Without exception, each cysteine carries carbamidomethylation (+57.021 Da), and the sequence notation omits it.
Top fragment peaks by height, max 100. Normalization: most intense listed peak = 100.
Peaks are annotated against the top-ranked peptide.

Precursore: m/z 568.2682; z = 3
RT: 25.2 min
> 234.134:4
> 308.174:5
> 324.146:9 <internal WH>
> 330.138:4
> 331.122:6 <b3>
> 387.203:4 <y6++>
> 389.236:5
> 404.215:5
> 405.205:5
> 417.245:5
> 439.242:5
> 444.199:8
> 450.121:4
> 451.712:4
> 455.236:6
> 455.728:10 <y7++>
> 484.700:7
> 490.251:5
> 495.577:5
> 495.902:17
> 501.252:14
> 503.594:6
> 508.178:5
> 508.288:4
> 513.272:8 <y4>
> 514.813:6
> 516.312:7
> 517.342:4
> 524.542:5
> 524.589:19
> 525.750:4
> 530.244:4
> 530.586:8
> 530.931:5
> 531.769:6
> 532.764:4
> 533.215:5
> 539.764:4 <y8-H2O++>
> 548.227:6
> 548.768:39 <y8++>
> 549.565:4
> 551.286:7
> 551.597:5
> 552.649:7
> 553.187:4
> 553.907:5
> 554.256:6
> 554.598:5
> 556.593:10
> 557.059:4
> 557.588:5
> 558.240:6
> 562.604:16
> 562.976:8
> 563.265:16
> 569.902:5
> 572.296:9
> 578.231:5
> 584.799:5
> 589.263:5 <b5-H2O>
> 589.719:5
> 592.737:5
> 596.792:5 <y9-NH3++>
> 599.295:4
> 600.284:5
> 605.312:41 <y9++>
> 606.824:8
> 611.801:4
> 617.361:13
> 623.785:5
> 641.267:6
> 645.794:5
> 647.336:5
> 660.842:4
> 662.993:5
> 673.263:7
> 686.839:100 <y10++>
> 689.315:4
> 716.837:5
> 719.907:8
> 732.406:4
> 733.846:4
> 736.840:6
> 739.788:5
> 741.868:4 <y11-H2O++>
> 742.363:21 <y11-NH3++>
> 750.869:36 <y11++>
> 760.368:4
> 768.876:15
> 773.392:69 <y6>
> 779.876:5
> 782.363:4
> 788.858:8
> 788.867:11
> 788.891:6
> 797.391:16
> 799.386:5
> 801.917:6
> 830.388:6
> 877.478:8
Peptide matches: {"DSQYLWHPYTQHK": "firm"}
PTMs: none | Molecular formula: C79H107N21O22 | Calculated monoisotopic mass: 1701.7900 Da | Mass error: -4.2 ppm | Cleavages seen: 7 of 12 | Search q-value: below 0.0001 | Observed mass: 1701.783 Da

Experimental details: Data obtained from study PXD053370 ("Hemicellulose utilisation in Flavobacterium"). Origin (species): Flavobacterium sp. F52. The proteins had been digested by trypsin. Mass spectrometer: Orbitrap Fusion.